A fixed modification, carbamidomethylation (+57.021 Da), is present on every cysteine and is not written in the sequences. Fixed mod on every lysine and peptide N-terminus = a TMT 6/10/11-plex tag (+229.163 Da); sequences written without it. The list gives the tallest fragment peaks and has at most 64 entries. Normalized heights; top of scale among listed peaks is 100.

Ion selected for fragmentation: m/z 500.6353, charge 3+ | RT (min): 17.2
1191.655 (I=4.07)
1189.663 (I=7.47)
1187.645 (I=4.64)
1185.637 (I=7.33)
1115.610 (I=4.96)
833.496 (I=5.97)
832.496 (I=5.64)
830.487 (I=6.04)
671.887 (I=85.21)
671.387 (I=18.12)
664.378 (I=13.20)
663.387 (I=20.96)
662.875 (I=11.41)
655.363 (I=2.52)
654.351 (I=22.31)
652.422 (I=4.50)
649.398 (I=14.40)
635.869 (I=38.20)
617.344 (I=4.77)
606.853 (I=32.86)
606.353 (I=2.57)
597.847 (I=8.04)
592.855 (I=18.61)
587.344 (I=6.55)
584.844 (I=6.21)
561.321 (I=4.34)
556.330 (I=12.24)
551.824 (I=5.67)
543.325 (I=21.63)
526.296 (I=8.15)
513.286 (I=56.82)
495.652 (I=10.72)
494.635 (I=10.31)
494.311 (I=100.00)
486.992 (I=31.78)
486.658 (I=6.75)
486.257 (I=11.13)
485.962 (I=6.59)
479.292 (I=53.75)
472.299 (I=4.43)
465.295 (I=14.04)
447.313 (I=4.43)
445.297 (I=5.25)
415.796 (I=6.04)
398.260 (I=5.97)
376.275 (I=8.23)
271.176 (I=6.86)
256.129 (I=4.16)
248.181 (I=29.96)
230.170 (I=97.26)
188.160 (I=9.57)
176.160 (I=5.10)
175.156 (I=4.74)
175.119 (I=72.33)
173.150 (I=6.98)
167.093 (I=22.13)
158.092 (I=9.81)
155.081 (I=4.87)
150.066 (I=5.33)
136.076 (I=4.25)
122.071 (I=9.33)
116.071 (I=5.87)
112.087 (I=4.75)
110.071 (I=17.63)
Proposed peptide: PADSKPGTIR - 0.99
PTMs: only the fixed ones | Precursor mass error: -2.2 ppm | Cleavages seen: 7 of 9 | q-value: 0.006 | Protein: Nucleoside diphosphate kinase (E7CHR6) | Residues: 95-104 | Measured neutral mass: 1498.884 Da
Fragment assignments: 494.311 [y7++] | 230.170 [whole tag] | 175.119 [y1] | 513.286 [b3] | 479.292 [b5++] | 606.853 [b8++] | 543.325 [y5] | 556.330 [b7++] | 494.635 [precursor-H2O+++] | 158.092 [y1-NH3] | 526.296 [y5-NH3] | 597.847 [b8-H2O++] | 271.176 [y2-NH3] | 587.344 [y9++] | 398.260 [b2] | 551.824 [y8++] | 445.297 [internal SK] | 155.081 [internal PG] | 112.087 [imm(R-NH3)] | 256.129 [internal PGT]

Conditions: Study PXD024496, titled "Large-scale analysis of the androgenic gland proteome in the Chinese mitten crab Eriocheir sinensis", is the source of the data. The analysed material came from Eriocheir sinensis. Recorded for this sample: material: androgenic gland. The protease used was trypsin. Acquired on Q Exactive HF with HCD.